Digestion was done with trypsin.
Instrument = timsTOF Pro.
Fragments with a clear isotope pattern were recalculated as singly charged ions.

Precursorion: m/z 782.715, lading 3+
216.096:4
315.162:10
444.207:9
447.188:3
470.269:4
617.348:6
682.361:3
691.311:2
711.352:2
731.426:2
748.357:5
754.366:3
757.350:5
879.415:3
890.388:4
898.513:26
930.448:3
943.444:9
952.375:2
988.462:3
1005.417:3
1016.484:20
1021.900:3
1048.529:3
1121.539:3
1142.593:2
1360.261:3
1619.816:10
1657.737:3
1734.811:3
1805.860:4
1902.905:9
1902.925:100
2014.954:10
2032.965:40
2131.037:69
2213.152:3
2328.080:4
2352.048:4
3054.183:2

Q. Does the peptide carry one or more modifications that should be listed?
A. Modifications to report: none.

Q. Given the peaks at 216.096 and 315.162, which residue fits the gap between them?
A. That is a gap of 99.066, so it matches valine (V) (residue mass 99.068).

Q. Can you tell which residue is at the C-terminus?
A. Lysine, i.e. K.

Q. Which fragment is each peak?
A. 470.269 y4+ | 617.348 y5+ +F | 898.513 y8+ +PAL | 1142.593 y10+ +ED | 1619.816 y14+ | 1734.811 y15+ +D | 1805.860 y16+ +A | 1902.925 y17+ +P | 1016.484 y18++ +E | 2131.037 y19+ +V | 216.096 b2+ +SQ | 315.162 b3+ +V | 444.207 b4+ +E | 890.388 b8+ | 943.444 y17-NH3++ | 2014.954 y18-NH3+ | 1121.539 y20-NH3++ | 447.188 internal PADY

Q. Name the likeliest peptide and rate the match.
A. SQVEPADYKADEDPALFHSVK
Confidence: very strong